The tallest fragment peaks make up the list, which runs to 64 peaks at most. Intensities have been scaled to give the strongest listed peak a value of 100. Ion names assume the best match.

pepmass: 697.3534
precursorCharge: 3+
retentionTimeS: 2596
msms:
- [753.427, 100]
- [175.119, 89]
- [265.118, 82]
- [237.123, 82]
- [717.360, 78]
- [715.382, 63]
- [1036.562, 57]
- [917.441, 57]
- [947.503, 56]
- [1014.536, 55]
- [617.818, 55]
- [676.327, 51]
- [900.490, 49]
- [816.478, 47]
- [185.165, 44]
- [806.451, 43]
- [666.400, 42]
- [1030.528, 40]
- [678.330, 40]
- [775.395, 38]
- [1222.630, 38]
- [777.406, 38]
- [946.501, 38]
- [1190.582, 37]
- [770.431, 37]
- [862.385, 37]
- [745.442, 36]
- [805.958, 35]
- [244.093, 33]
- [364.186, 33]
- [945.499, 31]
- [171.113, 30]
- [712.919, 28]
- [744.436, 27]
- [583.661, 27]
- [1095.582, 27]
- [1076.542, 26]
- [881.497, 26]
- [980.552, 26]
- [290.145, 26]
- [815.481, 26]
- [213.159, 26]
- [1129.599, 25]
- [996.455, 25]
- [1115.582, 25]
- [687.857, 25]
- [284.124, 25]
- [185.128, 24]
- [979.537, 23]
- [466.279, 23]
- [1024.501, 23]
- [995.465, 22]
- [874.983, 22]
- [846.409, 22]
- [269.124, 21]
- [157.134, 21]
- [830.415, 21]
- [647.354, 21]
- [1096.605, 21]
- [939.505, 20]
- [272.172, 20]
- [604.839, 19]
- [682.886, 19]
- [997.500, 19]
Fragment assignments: 175.119 [y1] | 269.124 [b2-NH3] | 364.186 [internal TVY] | 466.279 [y3] | 666.400 [y5] | 753.427 [y6] | 862.385 [b7] | 900.490 [y7] | 997.500 [y8-NH3] | 1014.536 [y8] | 1115.582 [y9] | 1190.582 [b10]
Candidate: ERW(+15.99)LGGM(+15.99)LTNFSTVYKR, probability 70%

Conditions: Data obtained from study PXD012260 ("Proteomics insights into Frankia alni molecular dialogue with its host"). The biological source of the sample is Frankia alni ACN14a. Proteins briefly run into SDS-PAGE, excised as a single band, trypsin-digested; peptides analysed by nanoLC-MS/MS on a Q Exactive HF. The sample: strain: ACN14a. Digestion enzyme: trypsin.